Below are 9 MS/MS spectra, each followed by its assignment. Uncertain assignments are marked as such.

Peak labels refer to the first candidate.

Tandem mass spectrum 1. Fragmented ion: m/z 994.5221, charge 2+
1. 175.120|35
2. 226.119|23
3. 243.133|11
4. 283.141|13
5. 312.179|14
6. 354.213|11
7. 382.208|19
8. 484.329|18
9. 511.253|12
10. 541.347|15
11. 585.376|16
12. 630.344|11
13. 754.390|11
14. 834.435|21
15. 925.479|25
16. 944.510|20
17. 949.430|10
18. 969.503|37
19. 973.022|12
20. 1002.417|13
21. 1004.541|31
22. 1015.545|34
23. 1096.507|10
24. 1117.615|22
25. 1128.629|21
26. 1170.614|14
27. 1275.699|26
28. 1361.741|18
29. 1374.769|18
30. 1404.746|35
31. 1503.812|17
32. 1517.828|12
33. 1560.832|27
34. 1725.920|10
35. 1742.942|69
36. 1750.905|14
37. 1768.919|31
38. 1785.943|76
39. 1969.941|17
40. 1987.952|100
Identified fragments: 175.12 = y1 +R, 312.18 = y2 +H, 630.34 = y4 +FK(+43.01), 944.51 = y7 +NSL, 1015.55 = y8 +A, 1128.63 = y9 +L, 1275.70 = y10 +F, 1404.75 = y11 +E, 1503.81 = y12 +V, 1560.83 = y13 +G, 1785.94 = y15 +PQ, 1768.92 = y15-NH3, 283.14 = int(PQG), 382.21 = int(PQGV), 511.25 = int(PQGVE)
Peptide: TTPQGVEFLANSLFK(+43.01)HR, probable
Modifications: carbamylation on K15 | Bonds covered: 11 of 16 | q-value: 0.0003

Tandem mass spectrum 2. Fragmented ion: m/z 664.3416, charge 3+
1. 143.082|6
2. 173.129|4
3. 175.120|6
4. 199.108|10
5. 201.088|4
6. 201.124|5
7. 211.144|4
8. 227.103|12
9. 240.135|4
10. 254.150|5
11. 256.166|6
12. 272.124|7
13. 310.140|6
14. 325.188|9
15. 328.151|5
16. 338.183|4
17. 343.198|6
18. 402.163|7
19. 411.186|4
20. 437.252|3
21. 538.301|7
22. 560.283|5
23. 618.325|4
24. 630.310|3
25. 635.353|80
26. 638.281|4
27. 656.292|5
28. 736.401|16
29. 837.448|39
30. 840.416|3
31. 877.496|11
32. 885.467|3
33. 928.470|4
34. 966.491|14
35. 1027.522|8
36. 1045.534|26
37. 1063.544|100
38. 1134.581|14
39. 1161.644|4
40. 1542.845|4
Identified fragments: 175.12 = y1 +R, 338.18 = y2 +Y, 437.25 = y3 +V, 538.30 = y4 +T, 635.35 = y5 +P, 736.40 = y6 +T, 837.45 = y7 +T, 966.49 = y8 +E, 1063.54 = y9 +P, 1134.58 = y10 +A, 143.08 = b2 +AA, 256.17 = b3 +I, 343.20 = b4 +S, 928.47 = b9, 618.33 = y5-NH3, 1045.53 = y9-H2O, 325.19 = b4-H2O, 840.42 = b8-NH3, 173.13 = int(IS-CO), 199.11 = int(TP), 201.12 = int(IS), 227.10 = int(PE), 310.14 = int(PET-H2O), 328.15 = int(PET), 402.16 = int(DDK(+43.01))
Peptide: AAISLDDK(+43.01)APETTPTVYR, probable
Modifications: carbamylation on K8 | Bonds covered: 13 of 17 | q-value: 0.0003 | Source protein: Thymidine phosphorylase (deoA, A0A7H8UCJ4) | Species: Enterobacter cloacae

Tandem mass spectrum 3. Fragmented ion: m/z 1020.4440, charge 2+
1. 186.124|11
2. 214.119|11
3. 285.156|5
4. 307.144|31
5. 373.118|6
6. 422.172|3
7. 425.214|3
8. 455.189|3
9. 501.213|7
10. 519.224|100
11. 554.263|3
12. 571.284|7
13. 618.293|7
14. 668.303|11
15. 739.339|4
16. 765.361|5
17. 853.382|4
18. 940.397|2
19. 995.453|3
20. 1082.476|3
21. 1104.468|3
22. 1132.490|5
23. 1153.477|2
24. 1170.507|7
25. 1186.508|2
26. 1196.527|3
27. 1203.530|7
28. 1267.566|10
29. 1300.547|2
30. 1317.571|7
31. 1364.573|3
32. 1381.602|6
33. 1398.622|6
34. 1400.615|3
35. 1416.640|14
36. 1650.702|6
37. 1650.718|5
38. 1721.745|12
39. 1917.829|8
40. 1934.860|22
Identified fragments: no assignments
Peptide: unidentified

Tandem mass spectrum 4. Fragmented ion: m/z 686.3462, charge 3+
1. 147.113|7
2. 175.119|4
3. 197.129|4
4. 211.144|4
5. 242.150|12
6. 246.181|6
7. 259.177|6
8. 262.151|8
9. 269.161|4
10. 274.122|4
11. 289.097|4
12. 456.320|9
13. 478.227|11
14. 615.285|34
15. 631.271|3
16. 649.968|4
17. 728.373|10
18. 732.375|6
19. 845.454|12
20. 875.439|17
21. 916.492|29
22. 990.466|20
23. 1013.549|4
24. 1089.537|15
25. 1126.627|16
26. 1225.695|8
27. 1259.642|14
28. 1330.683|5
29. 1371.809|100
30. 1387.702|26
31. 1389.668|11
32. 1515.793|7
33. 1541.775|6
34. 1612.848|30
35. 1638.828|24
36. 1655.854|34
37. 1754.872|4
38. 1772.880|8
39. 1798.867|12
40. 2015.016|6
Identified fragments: 175.12 = y1 +R, 262.15 = y2 +S, 478.23 = y4 +SE, 615.29 = y5 +H, 728.37 = y6 +I, 875.44 = y7 +F, 990.47 = y8 +D, 1089.54 = y9 +V, 1259.64 = y11 +GL, 1330.68 = y12 +A, 1387.70 = y13 +G, 1655.85 = y15 +PK(+43.01), 242.15 = b3 +GAL, 1541.78 = y14-NH3, 1638.83 = y15-NH3, 1798.87 = y16-NH3, 269.16 = int(PK(+43.01)), 274.12 = int(LC(+57.02))
Peptide: GALC(+57.02)PK(+43.01)GAGLVDFIHSESR, probable
Modifications: carbamidomethylation on C4 and carbamylation on K6 | Bonds covered: 13 of 18 | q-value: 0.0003

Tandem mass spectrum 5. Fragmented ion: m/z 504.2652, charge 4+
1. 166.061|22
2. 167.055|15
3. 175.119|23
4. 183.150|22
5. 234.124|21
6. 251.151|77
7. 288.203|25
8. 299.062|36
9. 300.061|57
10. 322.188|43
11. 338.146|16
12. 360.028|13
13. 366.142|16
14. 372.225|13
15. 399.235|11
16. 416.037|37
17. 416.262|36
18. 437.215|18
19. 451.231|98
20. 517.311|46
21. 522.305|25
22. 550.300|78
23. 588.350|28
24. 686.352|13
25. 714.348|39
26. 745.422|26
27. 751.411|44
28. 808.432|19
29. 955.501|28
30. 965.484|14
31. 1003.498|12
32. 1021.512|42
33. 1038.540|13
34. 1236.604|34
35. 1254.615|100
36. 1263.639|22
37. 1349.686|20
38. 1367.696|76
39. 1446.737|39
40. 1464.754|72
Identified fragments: 175.12 = y1 +R, 288.20 = y2 +L, 416.26 = y3 +Q, 517.31 = y4 +T, 588.35 = y5 +A, 751.41 = y6 +Y, 808.43 = y7 +G, 1038.54 = y9 +MV, 1254.62 = y11 +SE, 1367.70 = y12 +L, 1464.75 = y13 +P, 251.15 = b2 +IH, 322.19 = b3 +A, 451.23 = b4 +E, 550.30 = b5 +V, 1263.64 = b12, 399.24 = y3-NH3, 1021.51 = y9-NH3, 1236.60 = y11-H2O, 1349.69 = y12-H2O, 1446.74 = y13-H2O, 522.31 = a5, 338.15 = int(HAE), 437.22 = int(HAEV)
Peptide: IHAEVPLSEMVGYATQLR, favoured

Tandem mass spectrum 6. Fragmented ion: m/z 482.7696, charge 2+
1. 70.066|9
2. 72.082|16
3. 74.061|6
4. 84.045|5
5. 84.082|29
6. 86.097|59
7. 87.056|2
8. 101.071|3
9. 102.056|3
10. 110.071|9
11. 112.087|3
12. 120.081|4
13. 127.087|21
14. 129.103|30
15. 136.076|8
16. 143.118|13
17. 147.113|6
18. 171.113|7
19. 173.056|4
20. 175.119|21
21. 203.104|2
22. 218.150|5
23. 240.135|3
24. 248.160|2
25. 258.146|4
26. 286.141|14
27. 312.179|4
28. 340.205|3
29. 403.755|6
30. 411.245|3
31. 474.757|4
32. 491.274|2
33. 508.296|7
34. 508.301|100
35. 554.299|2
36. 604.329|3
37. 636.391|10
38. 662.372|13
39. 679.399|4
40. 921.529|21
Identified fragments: 175.12 = y1 +R, 312.18 = y2 +H, 411.25 = y3 +V, 508.30 = y4 +P, 679.40 = y5 +K(+43.01), 340.21 = y5++, 173.06 = b2 +DG, 286.14 = b3 +L, 554.30 = b5 +K(+43.01)P, 491.27 = y4-NH3, 662.37 = y5-NH3, 258.15 = a3, 143.12 = int(GL-CO), 171.11 = int(GL), 70.07 = imm(P), 72.08 = imm(V), 86.10 = imm(L/I), 110.07 = imm(H), 112.09 = imm(R-NH3)
Peptide: DGLK(+43.01)PVHR, probable
Modifications: carbamylation on K4 | Bonds covered: 6 of 7 | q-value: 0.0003

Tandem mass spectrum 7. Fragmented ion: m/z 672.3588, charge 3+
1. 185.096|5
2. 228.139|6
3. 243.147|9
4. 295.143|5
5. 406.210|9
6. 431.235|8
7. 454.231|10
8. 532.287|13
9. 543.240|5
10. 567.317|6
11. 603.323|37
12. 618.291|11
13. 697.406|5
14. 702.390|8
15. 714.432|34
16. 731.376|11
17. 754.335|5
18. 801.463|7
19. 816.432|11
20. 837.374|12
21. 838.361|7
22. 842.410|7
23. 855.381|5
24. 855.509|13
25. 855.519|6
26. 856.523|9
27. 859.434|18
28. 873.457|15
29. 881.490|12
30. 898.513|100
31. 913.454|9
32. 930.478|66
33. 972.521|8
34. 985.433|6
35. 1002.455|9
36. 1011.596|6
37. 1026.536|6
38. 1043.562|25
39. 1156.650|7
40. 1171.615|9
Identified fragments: 431.24 = y5, 532.29 = y6 +T, 603.32 = y7 +A, 702.39 = y8 +V, 816.43 = y9 +N, 873.46 = y10 +G, 930.48 = y11 +G, 1043.56 = y12 +I, 1156.65 = y13 +I, 243.15 = b2 +AK(+43.01), 406.21 = b3 +Y, 618.29 = b5 +PD, 731.38 = b6 +L, 859.43 = b7 +Q, 972.52 = b8 +I, 913.45 = y11-NH3, 1026.54 = y12-NH3, 842.41 = b7-NH3, 454.23 = int(PDLQ), 567.32 = int(PDLQI)
Peptide: AK(+43.01)YPDLQIIGGNVATGAGAR, favoured; alternatively (+43.01)-AKYPDLQIIGGNVATGAGAR, outside chance
Source protein: Inosine-5'-monophosphate dehydrogenase (guaB, A0A330EP11) | Species: Enterobacter cloacae

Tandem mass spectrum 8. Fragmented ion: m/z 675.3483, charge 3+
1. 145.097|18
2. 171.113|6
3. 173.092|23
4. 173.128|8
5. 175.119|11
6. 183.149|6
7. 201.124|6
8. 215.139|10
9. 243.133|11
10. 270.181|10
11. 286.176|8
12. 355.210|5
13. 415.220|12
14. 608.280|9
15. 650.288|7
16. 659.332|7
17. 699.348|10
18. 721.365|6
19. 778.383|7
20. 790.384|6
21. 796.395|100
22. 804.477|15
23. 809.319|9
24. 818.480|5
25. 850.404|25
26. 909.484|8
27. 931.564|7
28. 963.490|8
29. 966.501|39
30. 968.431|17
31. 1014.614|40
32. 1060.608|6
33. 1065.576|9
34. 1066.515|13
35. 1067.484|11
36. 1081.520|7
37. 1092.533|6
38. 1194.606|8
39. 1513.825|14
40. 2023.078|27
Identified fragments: 355.21 = y3 +AHK, 699.35 = y6 +SEQ, 796.40 = y7 +P, 909.48 = y8 +L, 966.50 = y9 +G, 1065.58 = y10 +V, 1194.61 = y11 +E, 173.09 = b2 +TA, 286.18 = b3 +L, 415.22 = b4 +E, 778.38 = y7-H2O, 145.10 = a2, 171.11 = int(GL), 215.14 = int(IT), 243.13 = int(LE), 270.18 = int(VGL), 650.29 = int(PSEQAH)
Peptide: TALEITAEEVGLPSEQAHK with an M+1 precursor, secure
Modifications: none | Bonds covered: 10 of 18 | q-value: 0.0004 | Source protein: ATP-binding protein (HWQ14_16315, A0A7H8UGQ3) | Species: Enterobacter cloacae

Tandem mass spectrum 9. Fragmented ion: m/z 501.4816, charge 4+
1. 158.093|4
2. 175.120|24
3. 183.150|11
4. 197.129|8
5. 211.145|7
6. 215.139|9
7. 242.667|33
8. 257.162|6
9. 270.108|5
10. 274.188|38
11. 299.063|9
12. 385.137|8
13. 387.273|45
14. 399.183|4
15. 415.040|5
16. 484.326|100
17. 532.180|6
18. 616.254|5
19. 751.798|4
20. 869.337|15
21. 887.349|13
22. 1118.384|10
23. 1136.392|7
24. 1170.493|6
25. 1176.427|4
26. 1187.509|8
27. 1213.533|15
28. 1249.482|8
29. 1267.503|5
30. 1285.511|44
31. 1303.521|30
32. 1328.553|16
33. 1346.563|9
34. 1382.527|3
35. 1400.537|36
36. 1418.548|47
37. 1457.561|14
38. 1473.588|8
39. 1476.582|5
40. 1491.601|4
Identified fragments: 175.12 = y1 +R, 274.19 = y2 +V, 387.27 = y3 +I, 484.33 = y4 +P, 242.67 = y4++, 887.35 = b7, 1303.52 = b11, 1418.55 = b12 +D, 158.09 = y1-NH3, 257.16 = y2-NH3, 869.34 = b7-H2O, 1170.49 = b10-H2O, 1285.51 = b11-H2O, 1400.54 = b12-H2O, 215.14 = a2, 183.15 = int(PI-CO), 211.15 = int(PI), 270.11 = int(PGD), 385.14 = int(PGDD)
Peptide: ELLSQYDFPGDDTPIVR with a calcium ion in place of two protons (+37.947 Da) (unlocalised), uncertain

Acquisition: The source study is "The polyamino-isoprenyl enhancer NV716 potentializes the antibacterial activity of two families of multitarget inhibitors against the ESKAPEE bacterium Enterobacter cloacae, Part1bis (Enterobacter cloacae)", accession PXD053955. Source organism: Enterobacter cloacae. enzyme=trypsin. MS/MS acquired on Q Exactive Plus. The peak lists were processed by MaxQuant, which moves fragments of known charge to their 1+ m/z.